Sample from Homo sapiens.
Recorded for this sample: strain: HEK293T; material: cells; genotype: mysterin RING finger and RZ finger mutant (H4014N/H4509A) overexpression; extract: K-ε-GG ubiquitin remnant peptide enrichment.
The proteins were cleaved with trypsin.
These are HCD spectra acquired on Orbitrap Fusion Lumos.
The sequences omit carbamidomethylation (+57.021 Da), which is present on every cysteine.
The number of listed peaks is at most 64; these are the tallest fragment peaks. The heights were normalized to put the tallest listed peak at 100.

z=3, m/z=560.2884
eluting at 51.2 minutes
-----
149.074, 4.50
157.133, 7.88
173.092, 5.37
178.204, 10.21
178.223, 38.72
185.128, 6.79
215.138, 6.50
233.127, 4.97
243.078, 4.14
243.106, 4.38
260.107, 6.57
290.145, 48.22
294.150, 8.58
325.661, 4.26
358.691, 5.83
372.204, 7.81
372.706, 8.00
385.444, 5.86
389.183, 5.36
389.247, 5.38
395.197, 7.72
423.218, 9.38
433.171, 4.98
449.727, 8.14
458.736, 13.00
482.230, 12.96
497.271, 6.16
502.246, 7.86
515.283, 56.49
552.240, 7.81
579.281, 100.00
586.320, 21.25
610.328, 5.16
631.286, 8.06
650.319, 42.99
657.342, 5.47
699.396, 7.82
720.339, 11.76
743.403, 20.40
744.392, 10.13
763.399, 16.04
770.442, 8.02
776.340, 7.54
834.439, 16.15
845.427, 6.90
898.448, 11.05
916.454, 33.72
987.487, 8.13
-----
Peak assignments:
y2 +M(+15.99)K: 294.150
y3 +T: 395.197
y4 +S: 482.230
y5 +P: 579.281
y5++: 290.145
y6 +A: 650.319
y6++: 325.661
y7 +L: 763.399
y8 +A: 834.439
b2 +MQ: 260.107
b3 +K(+114.04): 502.246
b4 +E: 631.286
b6 +IT: 845.427
b6++: 423.218
b7 +A: 916.454
b7++: 458.736
b8++ +L: 515.283
y6-CH4SO: 586.320
y8-CH4SO: 770.442
b2-NH3: 243.078
b7-H2O: 898.448
b7-H2O++: 449.727
int(AL-CO): 157.133
int(TA): 173.092
int(AL): 185.128
int(IT): 215.138
Top candidate: MQK(+114.04)EITALAPSTM(+15.99)K [0.99]
PTMs: a diglycine remnant of ubiquitin on K3 and oxidation on M13; Elemental formula: C70H123N19O24S2; Intensity explained: 71%; Backbone bonds with an ion: 10 of 13; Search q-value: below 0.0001; Residues the ladder does not order: M1-Q2, I5-T6, M13-K14